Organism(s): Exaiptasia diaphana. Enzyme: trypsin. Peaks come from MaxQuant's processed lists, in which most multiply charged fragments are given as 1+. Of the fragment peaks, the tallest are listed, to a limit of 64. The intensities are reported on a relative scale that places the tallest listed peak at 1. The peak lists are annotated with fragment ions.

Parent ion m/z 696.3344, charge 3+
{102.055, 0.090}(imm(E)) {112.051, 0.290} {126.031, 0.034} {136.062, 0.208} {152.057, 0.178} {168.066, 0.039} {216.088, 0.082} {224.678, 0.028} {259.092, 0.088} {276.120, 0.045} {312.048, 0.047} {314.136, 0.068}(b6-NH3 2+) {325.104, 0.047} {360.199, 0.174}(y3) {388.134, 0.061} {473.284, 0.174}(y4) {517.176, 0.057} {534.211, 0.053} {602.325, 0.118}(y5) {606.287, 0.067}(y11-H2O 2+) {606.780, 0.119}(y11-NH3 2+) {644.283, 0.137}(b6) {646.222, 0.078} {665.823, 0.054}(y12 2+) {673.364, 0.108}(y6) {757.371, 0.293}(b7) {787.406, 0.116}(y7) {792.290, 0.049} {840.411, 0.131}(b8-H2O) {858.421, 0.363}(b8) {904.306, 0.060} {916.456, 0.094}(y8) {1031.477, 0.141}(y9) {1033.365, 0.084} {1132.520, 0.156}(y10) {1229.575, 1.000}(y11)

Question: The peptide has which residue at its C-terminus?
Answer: Arginine, written R.

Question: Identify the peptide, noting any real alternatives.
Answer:
#1 N(deam)GKDEVLTPTDENAEIGQR (highly likely)

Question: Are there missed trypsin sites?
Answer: 1 altogether: after K3.

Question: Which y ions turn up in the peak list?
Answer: y3, y4, y5, y6, y7, y8, y9, y10, y11 and y12.